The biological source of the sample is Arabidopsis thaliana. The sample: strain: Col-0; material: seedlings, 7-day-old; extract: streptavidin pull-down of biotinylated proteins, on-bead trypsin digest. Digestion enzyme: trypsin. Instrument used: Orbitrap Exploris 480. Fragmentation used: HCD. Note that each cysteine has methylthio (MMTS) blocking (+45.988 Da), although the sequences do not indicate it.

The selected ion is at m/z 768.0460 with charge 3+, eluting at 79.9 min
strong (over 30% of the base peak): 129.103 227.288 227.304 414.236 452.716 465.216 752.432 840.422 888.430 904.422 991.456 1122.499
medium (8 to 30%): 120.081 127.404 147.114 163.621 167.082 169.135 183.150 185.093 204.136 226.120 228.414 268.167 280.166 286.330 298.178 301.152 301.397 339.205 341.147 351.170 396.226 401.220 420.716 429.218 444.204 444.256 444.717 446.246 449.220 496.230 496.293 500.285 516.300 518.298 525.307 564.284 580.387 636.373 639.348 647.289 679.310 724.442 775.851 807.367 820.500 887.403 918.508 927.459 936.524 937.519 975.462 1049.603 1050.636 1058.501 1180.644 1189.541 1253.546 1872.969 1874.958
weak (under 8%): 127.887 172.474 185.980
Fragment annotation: 147.114 y1 +K | 204.136 y2 +G | 351.170 y3 +M(+15.99) | 465.216 y4 +N | 564.284 y5 +V | 679.310 y6 +D | 807.367 y7 +Q | 904.422 y8 +P | 452.716 y8(2+) | 991.456 y9 +S | 496.230 y9(2+) | 1122.499 y10 +M | 1253.546 y11 +M | 775.851 y14(2+) +PSL | 301.152 b3 +GDK | 414.236 b4 +L | 752.432 b8 | 936.524 b10 +PS | 1049.603 b11 +L | 525.307 b11(2+) | 1180.644 b12 +M | 129.103 y1-18 | 500.285 y5-64 | 840.422 y8-64 | 887.403 y8-17 | 420.716 y8-64(2+) | 444.204 y8-17(2+) | 927.459 y9-64 | 1058.501 y10-64 | 1189.541 y11-64 | 396.226 b4-18 | 918.508 b10-18 | 516.300 b11-18(2+) | 724.442 a8 | 167.082 PS-18 internal | 185.093 PS internal | 226.120 PQ internal | 268.167 PLG internal | 280.166 PSL-18 internal | 298.178 PSL internal | 339.205 PLGA internal | 341.147 PQD internal | 429.218 PSLM internal | 647.289 PSLMMS internal
Shortlist:
* GDKLPLGAPSLMMSPQDVNM(+15.99)GK - confident, 99%
Mods: oxidation on M20 | Molecular formula: C97H164N26O32S3 | Theoretical neutral mass: 2301.1167 Da | Mass error: -0.2 ppm | Bonds covered: 15 of 21 | Order not fixed by the main ion series: G1-K3, P5-A8, P9-S10